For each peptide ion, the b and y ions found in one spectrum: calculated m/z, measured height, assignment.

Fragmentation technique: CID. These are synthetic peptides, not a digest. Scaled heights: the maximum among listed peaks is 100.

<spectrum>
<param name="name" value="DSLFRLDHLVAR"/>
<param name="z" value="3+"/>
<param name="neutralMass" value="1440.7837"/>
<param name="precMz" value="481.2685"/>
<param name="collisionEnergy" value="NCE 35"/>
<mz>173.116 175.119 203.066 246.156 298.187 310.164 316.150 345.224 355.701 366.706 412.243 424.219 458.309 463.219 490.293 492.749 549.291 563.828 595.367 598.825 619.320 620.370 634.343 663.886 710.394 732.404 847.431 984.490</mz>
<intensity>4 19 6 6 36 2 4 63 2 2 1 5 57 11 11 52 36 100 18 6 5 86 10 7 2 5 23 6</intensity>
<annotation>"y_3^2" "y_1" "b_2" "y_2" "y_5^2" "b_5^2" "b_3" "y_3" "y_6^2" "b_6^2" "y_7^2" "b_7^2" "y_4" "b_4" "y_8^2" "b_8^2" "b_9^2" "y_9^2" "y_5" "b_10^2" "b_5" "y_10^2" "b_11^2" "y_11^2" "y_6" "b_6" "b_7" "b_8"</annotation>
</spectrum>

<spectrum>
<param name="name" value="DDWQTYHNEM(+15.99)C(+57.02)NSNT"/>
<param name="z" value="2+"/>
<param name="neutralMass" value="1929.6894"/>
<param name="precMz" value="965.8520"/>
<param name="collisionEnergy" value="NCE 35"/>
<mz>321.140 417.140 435.183 545.199 561.701 595.214 646.247 668.749 742.249 748.764 757.785 805.785 809.310 849.301 850.825 871.292 906.323 908.339 946.369 985.335 1060.412 1122.394 1189.454 1285.457 1336.490 1386.505 1496.521 1514.563 1610.563 1697.595</mz>
<intensity>2 9 3 7 1 10 9 4 15 7 5 22 11 85 25 5 100 10 13 3 11 17 37 10 53 17 25 3 28 19</intensity>
<annotation>"y_3" "b_3" "y_4" "b_4" "y_9^2" "y_5" "b_5" "b_10^2" "y_6" "b_11^2" "y_12^2" "b_12^2" "b_6" "b_13^2" "y_13^2" "y_7" "b_14^2" "y_14^2" "b_7" "y_8" "b_8" "y_9" "b_9" "y_10" "b_10" "y_11" "b_11" "y_12" "b_12" "b_13"</annotation>
</spectrum>

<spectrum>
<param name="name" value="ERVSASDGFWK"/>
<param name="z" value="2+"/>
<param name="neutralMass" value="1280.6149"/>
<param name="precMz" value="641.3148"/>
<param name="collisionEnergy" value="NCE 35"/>
<mz>286.151 315.664 333.192 385.219 405.693 472.251 480.261 537.282 543.289 568.262 576.793 630.321 652.309 739.341 745.348 802.369 810.378 897.410 949.437 996.479 1135.517 1152.580</mz>
<intensity>4 4 25 2 6 5 3 84 4 13 93 4 2 6 100 11 3 9 76 10 40 2</intensity>
<annotation>"b_2" "b_6^2" "y_2" "b_3" "y_7^2" "b_4" "y_3" "y_4" "b_5" "b_10^2" "y_10^2" "b_6" "y_5" "y_6" "b_7" "b_8" "y_7" "y_8" "b_9" "y_9" "b_10" "y_10"</annotation>
</spectrum>

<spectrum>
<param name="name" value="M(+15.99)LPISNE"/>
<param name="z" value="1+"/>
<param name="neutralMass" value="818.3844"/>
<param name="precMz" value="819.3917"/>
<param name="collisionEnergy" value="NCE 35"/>
<mz>261.127 349.135 358.180 471.264 558.296 559.272 672.356</mz>
<intensity>1 3 2 11 7 100 12</intensity>
<annotation>"b_2" "y_3" "b_3" "b_4" "b_5" "y_5" "y_6"</annotation>
</spectrum>

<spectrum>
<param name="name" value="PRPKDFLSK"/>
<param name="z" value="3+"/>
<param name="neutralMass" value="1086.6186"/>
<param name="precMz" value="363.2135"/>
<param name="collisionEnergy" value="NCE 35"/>
<mz>147.113 234.145 240.158 254.161 297.672 305.166 347.229 351.214 371.206 417.740 427.748 471.264 479.309 494.297 495.790 594.336 609.324</mz>
<intensity>4 5 7 25 25 4 23 7 100 19 7 21 9 21 39 4 9</intensity>
<annotation>"y_1" "y_2" "b_4^2" "b_2" "b_5^2" "y_5^2" "y_3" "b_3" "b_6^2" "y_7^2" "b_7^2" "b_8^2" "b_4" "y_4" "y_8^2" "b_5" "y_5"</annotation>
</spectrum>